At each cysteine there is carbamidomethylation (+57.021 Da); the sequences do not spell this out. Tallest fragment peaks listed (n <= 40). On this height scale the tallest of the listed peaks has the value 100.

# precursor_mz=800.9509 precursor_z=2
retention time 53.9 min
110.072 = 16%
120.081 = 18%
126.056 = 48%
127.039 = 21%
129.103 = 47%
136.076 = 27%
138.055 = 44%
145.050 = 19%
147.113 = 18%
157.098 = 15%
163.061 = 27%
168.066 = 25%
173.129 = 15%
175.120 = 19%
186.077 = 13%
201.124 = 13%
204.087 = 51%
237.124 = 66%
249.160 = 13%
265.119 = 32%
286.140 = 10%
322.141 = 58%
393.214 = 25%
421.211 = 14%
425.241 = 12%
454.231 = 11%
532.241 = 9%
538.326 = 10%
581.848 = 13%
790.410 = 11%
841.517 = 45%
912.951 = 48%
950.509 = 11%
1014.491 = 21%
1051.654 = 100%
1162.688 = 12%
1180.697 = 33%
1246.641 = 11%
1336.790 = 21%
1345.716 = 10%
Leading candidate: TYGVEPLPQEVLKK, probable
Elemental formula: C74H121N17O22 | Calculated mass: 1599.8872 Da | Intensity explained: 54% | Source protein: DNA replication licensing factor MCM2 (MCM2, P49736) | Residues: 709-722 | Taxon: Homo sapiens | Measured neutral mass: 1599.887 Da
Ions assigned:
* 129.103 = y1-H2O
* 136.076 = immonium Y
* 147.113 = y1
* 157.098 = internal GV
* 237.124 = a2
* 265.119 = b2
* 286.140 = internal GVE
* 322.141 = b3
* 393.214 = a4
* 421.211 = b4
* 454.231 = internal PQEV
* 532.241 = b5-H2O
* 581.848 = y10-H2O²⁺
* 841.517 = y7
* 1051.654 = y9
* 1162.688 = y10-H2O
* 1180.697 = y10
* 1336.790 = y12

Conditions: Biological source: Homo sapiens. Sample details: material: bladder tissue; method: LC-MS/MS, Q Exactive HF. Frag. method: HCD.